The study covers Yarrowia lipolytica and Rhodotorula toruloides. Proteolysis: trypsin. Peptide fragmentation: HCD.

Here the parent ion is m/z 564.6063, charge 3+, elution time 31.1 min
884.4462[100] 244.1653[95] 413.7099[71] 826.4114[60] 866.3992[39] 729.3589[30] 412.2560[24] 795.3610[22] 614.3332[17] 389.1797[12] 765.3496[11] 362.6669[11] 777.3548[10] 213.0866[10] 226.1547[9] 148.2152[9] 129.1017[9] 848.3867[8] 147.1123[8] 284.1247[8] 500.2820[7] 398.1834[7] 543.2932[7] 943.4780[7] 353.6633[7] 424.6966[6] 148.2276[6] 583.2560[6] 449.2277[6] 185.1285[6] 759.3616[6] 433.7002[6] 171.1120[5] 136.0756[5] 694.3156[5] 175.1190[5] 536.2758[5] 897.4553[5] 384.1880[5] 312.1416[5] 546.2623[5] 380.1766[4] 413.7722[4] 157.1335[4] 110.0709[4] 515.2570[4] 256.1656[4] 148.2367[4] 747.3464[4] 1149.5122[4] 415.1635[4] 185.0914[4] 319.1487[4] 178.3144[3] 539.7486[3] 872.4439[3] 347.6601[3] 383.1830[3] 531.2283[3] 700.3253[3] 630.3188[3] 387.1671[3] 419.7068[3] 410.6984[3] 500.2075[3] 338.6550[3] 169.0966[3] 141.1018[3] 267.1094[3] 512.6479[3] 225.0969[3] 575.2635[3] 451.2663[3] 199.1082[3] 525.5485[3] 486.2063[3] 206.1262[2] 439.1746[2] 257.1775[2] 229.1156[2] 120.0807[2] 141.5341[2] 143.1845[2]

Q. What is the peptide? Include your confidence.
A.
1. TPVSHDSAAPDAMPAPK | high, 99%

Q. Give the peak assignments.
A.
y_1: 147.1123
y_2: 244.1653
y_4: 412.2560
y_5: 543.2932
y_6: 614.3332
y_7: 729.3589
y_8: 826.4114
y_8++: 413.7099
y_9: 897.4553
y_9++: 449.2277
y_15++: 747.3464
b_2: 199.1082
b_6++: 319.1487
b_7++: 362.6669
b_8: 795.3610
b_8++: 398.1834
b_9: 866.3992
b_9++: 433.7002
b_11++: 539.7486
b_12: 1149.5122
b_12++: 575.2635
y_1-H2O: 129.1017
y_2-H2O: 226.1547
b_7-H2O++: 353.6633
b_8-H2O: 777.3548
b_8-H2O++: 389.1797
b_9-H2O: 848.3867
b_9-H2O++: 424.6966
a_2: 171.1120
internal AP-CO: 141.1018
internal AP: 169.0966
internal PD-CO: 185.0914
internal PD: 213.0866
internal SH: 225.0969
internal APD: 284.1247
internal PDAM: 415.1635
internal PDAMPA: 583.2560
H immonium: 110.0709

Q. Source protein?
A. BY PROTMAP: gi|342319628|gb|EGU11575.1| Proteophosphoglycan ppg4 [Rhodotorula glutinis ATCC 204091] (FGENESH: predicted gene_6.151, A0A0K3CEL9, Rhodotorula toruloides), residues 307 to 323 (shared; other genes: 1).

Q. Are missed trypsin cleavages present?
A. Zero.

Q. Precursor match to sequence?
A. Compared with the calculated m/z (564.6068), the error amounts to -0.8 ppm.

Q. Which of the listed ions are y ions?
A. y1, y2, y4, y5, y6, y7, y8, y9 and y15.